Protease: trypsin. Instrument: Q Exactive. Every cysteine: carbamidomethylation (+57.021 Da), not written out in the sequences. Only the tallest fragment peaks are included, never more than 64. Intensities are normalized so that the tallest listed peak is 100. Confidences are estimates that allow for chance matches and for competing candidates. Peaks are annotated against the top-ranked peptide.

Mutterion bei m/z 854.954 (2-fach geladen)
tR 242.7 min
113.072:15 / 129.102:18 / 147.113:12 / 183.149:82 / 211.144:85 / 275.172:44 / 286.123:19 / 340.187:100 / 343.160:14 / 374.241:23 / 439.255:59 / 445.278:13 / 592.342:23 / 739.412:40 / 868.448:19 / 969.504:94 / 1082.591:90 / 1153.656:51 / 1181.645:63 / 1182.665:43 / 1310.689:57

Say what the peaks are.
y1 +K (147.113); y3 +GA (275.172); y4 +V (374.241); y5 +A (445.278); y6 +F (592.342); y7 +F (739.412); y8 +E (868.448); y9 +T (969.504); y10 +I (1082.591); y11 +V (1181.645); y12 +E (1310.689); b3 +GMP (286.123); y1-H2O (129.102); int PL-CO (183.149); int PL (211.144); int PLE (340.187); int PLEV (439.255)

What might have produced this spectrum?
GMPLEVITEFFAVGAK - very high

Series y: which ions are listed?
y1, y3, y4, y5, y6, y7, y8, y9, y10, y11 and y12.

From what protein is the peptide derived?
Putative sugar transporter type 2a protein (A0A0A1I5C7, Saccharum hybrid), residues 724 to 739; the same sequence is also encoded elsewhere (other genes: 1).

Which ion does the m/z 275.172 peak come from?
The peak at m/z 275.172 belongs to y3, i.e. the last 3 residues (GAK), charge 1+.